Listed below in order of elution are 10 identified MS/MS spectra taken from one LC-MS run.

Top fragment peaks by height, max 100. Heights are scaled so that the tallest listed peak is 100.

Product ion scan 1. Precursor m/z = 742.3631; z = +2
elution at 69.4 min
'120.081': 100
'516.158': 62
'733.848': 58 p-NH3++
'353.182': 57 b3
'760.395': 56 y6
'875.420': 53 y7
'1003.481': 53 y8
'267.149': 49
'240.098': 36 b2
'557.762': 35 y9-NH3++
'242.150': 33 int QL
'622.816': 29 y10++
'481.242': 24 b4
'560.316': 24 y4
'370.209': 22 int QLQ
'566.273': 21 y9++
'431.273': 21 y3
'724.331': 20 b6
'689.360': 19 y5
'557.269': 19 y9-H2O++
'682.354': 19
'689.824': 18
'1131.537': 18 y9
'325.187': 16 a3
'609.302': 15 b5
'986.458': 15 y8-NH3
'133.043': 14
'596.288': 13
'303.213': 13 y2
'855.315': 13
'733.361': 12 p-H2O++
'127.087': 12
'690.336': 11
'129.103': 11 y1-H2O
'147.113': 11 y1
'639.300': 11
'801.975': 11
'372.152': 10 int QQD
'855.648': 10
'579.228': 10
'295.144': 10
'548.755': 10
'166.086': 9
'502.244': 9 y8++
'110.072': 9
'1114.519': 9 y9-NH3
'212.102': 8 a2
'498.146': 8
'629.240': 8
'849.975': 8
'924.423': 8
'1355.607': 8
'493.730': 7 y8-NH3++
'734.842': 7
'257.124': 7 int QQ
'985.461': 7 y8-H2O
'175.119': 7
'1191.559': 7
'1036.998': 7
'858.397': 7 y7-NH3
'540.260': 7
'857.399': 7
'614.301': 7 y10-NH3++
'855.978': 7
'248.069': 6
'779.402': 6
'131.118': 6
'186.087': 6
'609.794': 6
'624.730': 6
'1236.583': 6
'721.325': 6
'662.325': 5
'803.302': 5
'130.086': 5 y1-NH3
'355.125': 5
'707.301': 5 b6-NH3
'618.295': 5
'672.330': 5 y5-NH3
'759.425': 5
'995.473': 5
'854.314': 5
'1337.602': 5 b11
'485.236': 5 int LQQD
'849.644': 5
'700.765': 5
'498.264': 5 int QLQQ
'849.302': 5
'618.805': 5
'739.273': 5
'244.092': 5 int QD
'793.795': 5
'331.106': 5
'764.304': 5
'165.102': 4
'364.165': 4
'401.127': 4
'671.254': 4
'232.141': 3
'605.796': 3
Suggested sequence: [Gln->pyro-Glu]-QQLQQDAEEQRK
Certainty: 0.99

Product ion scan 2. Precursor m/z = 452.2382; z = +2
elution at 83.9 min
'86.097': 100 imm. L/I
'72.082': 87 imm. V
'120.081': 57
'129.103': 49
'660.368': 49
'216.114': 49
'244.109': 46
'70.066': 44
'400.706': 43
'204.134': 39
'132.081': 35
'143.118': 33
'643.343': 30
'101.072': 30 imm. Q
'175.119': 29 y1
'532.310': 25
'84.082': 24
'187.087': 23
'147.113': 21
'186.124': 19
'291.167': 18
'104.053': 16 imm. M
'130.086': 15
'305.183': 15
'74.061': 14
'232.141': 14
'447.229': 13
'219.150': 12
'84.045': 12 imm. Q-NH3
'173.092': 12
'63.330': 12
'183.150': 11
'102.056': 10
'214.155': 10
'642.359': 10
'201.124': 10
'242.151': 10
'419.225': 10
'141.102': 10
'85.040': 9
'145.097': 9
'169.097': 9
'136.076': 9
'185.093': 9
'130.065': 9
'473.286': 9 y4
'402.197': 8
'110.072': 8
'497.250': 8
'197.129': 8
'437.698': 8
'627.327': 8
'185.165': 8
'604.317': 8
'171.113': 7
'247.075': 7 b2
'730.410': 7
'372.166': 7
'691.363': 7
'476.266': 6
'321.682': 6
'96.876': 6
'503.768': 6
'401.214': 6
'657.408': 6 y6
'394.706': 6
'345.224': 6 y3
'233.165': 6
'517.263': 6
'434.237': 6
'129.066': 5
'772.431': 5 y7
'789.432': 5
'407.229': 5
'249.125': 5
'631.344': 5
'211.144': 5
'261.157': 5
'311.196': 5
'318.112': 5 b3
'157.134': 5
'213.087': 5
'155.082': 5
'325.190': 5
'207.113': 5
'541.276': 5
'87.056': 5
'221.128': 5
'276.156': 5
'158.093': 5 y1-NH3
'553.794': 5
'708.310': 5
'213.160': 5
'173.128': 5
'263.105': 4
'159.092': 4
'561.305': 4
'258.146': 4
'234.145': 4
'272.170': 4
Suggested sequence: MDAIQVAR
Certainty: 0.98

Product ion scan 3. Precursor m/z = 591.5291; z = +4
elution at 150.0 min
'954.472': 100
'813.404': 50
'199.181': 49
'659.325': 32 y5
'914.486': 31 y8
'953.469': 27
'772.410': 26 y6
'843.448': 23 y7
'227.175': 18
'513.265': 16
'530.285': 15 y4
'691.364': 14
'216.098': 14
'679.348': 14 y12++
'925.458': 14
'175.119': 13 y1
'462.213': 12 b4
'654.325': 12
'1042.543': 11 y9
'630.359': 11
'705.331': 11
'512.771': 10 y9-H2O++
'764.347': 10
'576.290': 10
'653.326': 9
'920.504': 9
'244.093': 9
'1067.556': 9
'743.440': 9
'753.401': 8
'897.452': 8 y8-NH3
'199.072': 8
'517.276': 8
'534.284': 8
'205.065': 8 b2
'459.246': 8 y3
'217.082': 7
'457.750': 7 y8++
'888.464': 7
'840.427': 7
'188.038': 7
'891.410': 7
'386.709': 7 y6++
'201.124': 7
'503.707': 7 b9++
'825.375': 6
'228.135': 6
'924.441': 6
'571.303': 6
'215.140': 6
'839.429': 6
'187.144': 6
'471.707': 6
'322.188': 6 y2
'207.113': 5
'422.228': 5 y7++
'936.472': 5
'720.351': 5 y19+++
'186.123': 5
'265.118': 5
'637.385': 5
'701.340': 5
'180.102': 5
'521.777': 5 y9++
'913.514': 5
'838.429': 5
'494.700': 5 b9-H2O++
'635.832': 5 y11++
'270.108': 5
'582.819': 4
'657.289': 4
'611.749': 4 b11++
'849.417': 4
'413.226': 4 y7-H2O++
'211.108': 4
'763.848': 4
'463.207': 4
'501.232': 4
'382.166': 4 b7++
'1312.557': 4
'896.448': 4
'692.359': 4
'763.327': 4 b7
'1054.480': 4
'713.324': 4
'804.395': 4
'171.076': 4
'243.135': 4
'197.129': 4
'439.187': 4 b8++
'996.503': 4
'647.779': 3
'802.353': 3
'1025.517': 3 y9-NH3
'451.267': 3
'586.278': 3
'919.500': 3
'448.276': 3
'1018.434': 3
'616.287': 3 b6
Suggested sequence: GM[Oxidation]TRPGM[Oxidation]NESEVQAAIEAHFR
Certainty: 0.99
Another precursor seems to contribute: LLGGSVSDYIR [z=2] - b2 227.175, y3 451.267, y5 653.326, y7 839.429, y8 896.448, y9 953.469

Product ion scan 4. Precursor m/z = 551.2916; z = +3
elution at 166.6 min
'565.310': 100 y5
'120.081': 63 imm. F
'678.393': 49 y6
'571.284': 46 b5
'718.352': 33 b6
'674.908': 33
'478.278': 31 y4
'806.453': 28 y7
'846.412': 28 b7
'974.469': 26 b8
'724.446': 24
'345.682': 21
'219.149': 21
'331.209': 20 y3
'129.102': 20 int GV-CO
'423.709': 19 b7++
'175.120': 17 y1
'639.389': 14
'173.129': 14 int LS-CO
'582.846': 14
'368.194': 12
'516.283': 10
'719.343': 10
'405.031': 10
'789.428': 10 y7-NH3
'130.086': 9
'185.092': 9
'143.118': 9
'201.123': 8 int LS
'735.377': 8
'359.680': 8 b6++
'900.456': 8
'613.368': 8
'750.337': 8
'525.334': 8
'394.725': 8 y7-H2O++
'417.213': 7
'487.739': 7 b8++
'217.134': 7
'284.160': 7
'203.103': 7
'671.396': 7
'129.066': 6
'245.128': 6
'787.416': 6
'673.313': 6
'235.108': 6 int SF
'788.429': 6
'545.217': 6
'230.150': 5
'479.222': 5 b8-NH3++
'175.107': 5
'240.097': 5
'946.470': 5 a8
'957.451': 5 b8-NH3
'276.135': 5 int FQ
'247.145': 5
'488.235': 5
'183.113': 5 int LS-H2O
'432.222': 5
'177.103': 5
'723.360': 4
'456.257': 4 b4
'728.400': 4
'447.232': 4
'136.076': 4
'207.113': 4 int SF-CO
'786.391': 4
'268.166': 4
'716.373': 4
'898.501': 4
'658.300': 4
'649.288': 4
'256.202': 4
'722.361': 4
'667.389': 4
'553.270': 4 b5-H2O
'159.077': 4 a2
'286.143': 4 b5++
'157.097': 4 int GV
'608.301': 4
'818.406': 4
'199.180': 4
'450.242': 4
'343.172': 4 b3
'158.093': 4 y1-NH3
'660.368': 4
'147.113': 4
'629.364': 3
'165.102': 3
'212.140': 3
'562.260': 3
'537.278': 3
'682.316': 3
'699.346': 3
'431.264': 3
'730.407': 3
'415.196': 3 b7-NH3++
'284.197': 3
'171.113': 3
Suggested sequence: ADRLDFQQLSFGVR
Certainty: 0.99

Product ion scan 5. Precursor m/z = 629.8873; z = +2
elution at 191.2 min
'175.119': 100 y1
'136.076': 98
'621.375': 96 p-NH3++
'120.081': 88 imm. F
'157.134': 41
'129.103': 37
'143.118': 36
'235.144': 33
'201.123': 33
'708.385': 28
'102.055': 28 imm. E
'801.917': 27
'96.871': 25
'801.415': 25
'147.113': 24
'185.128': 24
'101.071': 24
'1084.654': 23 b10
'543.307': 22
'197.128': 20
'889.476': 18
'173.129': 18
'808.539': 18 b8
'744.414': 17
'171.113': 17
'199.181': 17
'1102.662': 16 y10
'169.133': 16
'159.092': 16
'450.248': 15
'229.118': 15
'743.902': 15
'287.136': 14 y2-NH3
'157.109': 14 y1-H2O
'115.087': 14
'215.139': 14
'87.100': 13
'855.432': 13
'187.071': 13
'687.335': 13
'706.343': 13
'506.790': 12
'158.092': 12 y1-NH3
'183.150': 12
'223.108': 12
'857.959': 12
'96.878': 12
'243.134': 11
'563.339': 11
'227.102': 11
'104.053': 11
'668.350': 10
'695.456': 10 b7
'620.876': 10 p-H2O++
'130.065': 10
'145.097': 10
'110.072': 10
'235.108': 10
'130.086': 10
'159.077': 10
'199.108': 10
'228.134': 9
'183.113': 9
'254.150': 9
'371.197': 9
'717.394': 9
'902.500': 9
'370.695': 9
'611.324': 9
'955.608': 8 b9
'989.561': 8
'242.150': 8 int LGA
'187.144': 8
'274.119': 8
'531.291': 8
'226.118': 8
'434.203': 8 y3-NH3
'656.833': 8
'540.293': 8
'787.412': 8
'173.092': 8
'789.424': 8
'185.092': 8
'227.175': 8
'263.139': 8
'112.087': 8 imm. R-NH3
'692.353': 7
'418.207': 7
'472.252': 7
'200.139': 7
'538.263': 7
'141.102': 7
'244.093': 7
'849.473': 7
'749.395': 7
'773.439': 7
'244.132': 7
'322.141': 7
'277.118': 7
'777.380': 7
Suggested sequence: RLGALIALFER
Certainty: 0.99

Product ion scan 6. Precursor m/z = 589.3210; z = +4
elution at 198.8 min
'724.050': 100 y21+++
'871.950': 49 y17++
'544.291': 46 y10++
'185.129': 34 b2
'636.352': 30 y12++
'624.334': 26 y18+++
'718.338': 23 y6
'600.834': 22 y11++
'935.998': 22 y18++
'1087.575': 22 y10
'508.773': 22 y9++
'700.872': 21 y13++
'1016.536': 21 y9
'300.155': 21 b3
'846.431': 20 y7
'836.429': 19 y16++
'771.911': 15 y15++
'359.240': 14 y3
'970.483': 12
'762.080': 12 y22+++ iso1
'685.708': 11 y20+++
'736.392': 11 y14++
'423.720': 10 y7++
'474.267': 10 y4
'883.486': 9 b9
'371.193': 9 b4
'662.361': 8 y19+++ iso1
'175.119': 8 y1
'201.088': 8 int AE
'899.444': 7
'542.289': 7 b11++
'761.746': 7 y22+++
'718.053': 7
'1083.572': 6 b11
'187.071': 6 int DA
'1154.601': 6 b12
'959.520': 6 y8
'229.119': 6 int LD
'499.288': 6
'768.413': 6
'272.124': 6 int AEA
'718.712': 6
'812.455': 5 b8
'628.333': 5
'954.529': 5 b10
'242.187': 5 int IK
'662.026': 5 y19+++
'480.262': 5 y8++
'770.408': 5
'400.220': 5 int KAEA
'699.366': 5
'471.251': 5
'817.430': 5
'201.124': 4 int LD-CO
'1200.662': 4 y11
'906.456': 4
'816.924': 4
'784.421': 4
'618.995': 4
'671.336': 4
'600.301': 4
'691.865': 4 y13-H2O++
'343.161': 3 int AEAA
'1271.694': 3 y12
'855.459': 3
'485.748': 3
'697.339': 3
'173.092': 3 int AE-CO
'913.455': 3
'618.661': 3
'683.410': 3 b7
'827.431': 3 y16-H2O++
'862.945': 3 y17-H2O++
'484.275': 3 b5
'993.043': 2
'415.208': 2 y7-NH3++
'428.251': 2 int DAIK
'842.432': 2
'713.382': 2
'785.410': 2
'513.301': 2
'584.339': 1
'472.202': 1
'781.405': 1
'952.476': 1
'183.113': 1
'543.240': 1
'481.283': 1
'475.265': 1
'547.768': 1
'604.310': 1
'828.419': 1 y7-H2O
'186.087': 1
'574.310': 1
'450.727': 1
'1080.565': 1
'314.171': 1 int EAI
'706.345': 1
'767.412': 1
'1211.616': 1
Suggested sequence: ALDAIKAEAAEAIAGLKEDDAIR
Certainty: 0.99

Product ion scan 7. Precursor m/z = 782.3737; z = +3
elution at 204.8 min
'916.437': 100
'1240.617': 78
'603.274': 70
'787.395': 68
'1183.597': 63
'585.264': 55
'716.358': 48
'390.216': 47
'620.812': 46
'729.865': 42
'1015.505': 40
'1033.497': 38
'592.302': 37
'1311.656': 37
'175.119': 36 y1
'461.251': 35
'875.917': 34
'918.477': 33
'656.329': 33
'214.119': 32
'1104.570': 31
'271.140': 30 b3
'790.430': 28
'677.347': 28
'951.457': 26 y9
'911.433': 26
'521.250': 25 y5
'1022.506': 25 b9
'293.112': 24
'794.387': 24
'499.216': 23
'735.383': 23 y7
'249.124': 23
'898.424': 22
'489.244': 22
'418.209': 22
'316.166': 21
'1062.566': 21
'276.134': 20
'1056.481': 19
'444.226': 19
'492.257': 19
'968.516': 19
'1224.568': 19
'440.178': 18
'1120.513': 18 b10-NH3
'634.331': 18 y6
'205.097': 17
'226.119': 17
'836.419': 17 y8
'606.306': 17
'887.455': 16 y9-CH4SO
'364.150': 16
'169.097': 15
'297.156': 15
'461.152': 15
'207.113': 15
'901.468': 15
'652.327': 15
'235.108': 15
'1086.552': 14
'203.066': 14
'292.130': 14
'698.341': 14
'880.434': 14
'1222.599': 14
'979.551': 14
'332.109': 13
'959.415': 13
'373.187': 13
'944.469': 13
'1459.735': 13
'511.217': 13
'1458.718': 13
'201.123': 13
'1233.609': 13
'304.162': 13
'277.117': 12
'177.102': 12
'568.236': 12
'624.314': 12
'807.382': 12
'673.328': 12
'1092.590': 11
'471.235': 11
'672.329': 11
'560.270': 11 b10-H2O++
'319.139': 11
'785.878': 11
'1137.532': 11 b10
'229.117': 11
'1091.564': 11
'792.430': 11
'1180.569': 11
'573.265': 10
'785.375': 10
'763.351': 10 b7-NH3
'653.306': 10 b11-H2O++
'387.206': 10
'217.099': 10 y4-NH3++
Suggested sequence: QAAQMHLIEDWADTTLAM[Oxidation]AGR
Certainty: 0.90

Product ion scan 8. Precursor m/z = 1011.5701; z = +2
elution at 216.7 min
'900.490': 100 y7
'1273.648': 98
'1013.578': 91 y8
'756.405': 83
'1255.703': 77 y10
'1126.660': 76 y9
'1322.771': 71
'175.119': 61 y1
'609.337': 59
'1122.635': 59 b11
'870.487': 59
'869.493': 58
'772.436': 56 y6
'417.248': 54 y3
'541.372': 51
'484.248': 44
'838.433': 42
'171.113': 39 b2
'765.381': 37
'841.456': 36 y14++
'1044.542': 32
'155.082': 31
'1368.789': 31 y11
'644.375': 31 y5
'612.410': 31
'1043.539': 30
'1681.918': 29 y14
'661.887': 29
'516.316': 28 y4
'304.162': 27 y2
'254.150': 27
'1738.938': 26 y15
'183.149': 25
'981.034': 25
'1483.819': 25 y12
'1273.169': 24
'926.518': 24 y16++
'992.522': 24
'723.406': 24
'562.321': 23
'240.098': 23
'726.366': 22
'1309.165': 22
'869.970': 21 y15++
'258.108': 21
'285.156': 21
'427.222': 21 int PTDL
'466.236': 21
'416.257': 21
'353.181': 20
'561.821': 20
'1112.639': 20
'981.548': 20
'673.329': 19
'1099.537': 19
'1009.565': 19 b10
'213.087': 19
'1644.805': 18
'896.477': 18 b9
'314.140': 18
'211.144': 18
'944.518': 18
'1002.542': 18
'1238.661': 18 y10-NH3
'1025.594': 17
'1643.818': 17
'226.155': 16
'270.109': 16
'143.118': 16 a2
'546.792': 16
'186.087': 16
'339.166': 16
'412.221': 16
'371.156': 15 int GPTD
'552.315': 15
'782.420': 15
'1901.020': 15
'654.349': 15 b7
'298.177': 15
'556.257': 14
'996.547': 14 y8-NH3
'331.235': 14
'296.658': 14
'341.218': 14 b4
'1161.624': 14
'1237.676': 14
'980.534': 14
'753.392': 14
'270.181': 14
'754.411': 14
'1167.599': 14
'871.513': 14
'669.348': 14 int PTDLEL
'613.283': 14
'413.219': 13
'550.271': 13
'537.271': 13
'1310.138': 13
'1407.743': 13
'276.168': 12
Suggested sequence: VALGPTDLELLQQQVLER
Certainty: 0.99

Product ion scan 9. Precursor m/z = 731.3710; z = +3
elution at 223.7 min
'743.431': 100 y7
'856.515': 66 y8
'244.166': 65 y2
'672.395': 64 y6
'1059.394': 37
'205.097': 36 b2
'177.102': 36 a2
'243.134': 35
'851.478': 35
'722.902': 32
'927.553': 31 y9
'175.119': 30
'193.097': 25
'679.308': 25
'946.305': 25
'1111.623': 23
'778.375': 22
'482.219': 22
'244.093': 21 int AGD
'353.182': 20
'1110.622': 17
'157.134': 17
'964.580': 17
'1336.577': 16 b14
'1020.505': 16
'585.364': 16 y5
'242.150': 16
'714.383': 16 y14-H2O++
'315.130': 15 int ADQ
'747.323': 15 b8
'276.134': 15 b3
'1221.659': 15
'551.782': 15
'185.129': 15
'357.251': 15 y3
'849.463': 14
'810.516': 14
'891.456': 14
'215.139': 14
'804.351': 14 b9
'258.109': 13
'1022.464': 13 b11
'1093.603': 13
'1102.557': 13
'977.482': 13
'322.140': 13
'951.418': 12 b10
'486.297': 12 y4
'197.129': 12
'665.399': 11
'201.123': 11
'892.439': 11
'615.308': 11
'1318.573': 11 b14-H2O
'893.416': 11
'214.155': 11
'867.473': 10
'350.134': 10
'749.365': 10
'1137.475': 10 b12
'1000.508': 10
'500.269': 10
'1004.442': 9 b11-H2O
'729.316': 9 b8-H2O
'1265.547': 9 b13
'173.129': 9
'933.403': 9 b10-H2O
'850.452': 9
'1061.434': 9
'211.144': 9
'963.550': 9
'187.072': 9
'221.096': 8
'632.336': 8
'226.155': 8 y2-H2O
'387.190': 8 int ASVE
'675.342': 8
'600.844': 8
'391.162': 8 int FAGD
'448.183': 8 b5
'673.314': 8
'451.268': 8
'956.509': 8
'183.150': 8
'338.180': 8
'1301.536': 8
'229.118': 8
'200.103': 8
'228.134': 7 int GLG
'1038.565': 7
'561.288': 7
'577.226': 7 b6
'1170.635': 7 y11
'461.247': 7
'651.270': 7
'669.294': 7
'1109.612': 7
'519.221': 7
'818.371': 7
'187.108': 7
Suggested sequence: GFAGDEGLGFADQALASVELPK
Certainty: 0.99
Another precursor seems to contribute: QLQEIWTLLYR [z=2] - y1 175.119, b2 242.150, y2 338.180, y3 451.268, y5 665.399, y6 851.478, y8 1093.603, y9 1221.659

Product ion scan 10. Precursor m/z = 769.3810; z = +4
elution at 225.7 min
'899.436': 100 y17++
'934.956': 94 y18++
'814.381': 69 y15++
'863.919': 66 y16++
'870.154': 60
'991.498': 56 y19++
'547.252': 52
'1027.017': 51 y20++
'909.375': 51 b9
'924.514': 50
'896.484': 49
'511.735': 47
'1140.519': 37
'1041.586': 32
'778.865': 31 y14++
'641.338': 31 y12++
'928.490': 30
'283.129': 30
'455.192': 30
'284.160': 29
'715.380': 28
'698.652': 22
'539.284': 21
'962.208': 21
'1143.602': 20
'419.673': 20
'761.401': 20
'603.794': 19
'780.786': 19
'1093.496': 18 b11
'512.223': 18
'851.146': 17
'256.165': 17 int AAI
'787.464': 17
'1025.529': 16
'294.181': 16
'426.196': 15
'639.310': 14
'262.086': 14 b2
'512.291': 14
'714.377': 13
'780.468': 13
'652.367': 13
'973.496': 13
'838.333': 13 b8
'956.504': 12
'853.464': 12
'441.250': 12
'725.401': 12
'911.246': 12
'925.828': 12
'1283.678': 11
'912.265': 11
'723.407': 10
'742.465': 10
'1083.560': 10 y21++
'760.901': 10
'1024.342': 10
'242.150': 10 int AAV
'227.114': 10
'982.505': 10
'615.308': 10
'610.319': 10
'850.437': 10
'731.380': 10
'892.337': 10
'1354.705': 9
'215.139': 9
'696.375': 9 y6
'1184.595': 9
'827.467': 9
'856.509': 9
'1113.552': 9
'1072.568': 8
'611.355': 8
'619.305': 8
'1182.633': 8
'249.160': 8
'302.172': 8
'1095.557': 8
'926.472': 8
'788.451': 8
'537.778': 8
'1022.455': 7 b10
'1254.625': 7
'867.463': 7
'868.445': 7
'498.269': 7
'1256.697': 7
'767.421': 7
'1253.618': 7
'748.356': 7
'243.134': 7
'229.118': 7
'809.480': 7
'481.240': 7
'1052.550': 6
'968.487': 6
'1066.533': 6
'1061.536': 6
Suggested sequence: M[Oxidation]NSAEAFAAIALAAVAC[Carbamidomethyl]DGSLGRDEAHALR
Certainty: 0.90

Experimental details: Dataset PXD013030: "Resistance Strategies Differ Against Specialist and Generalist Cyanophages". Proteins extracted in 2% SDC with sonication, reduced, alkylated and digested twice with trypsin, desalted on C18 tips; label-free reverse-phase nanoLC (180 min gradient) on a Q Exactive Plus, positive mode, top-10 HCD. Experimental condition: organism: Synechococcus; treatment: cyanophage infection. For digestion, trypsin was used. The technique used to fragment the peptides was HCD.